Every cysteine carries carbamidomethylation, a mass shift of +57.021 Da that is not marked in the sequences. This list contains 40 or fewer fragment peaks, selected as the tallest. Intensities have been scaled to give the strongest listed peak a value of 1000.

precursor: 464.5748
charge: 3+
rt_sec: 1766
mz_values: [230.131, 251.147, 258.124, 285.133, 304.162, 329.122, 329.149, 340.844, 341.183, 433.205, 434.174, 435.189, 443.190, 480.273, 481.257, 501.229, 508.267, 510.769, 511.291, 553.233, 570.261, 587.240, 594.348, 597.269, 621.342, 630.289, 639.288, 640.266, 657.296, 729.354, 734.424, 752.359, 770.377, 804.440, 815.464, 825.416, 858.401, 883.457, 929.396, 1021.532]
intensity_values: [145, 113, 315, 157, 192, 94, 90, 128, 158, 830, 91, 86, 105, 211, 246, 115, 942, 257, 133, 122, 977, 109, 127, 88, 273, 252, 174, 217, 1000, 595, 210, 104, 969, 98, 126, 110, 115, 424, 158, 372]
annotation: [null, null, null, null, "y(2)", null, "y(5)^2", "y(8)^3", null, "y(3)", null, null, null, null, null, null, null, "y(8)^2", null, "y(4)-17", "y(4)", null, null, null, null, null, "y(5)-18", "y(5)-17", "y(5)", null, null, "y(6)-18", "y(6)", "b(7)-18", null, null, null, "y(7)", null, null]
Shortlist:
1. (-17.03)-QFIHLLSHEER 99%
Theoretical neutral mass: 1390.6993 Da; Precursor mass error: +2.3 ppm; Matched intensity: 51%; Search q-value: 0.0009

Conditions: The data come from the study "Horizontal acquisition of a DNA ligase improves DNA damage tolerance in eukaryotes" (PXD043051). Source species: Adineta vaga. Proteins were proteolysed with trypsin. Measured on timsTOF Pro.